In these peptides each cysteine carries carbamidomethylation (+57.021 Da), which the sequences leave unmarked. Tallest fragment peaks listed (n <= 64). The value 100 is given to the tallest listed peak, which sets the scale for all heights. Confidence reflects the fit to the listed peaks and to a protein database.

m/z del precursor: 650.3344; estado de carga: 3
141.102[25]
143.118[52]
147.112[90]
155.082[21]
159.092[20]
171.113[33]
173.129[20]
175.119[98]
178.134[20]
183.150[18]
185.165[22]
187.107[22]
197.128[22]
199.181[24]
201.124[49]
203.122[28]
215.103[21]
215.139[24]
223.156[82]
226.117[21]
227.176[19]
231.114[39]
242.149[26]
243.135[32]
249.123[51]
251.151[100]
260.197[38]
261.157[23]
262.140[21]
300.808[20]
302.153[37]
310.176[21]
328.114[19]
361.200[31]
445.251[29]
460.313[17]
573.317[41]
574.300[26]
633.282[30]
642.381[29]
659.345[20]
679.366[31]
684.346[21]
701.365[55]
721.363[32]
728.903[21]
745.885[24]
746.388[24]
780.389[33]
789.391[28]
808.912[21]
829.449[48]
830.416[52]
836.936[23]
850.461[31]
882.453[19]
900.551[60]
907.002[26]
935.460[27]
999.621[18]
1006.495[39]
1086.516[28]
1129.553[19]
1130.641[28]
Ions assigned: 175.119 = y1 +R | 445.251 = y4 +AQA | 573.317 = y5 +Q | 701.365 = y6 +Q | 830.416 = y7 +E | 1129.553 = y10 +DAL | 231.114 = b4^2 | 574.300 = b5 +L | 721.363 = b6 +F | 935.460 = b8 +VD | 1006.495 = b9 +A | 684.346 = y6-17
Best match: HPPELFVDALEQQAQAR
How sure: 99%
Monoisotopic mass: 1947.9803 Da
Precursor mass error: +0.6 ppm
Bonds covered: 11 of 16
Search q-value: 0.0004
Protein: Long-chain fatty acid transport protein 5 (Slc27a5, Q9ES38)
Precursor neutral mass: 1947.981 Da
Stretches of unproven order: H1-E4, A14-A16

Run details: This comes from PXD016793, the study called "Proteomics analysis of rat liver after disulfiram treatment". The sample comes from Rattus norvegicus. Sample details: strain: Sprague-Dawley; material: liver; treatment: none (standard diet alone); dose: 0 mg/kg body weight; medium: standard diet; time: 12 weeks. Protease for the digest: trypsin. Spectra were acquired by HCD fragmentation; the instrument was Q Exactive.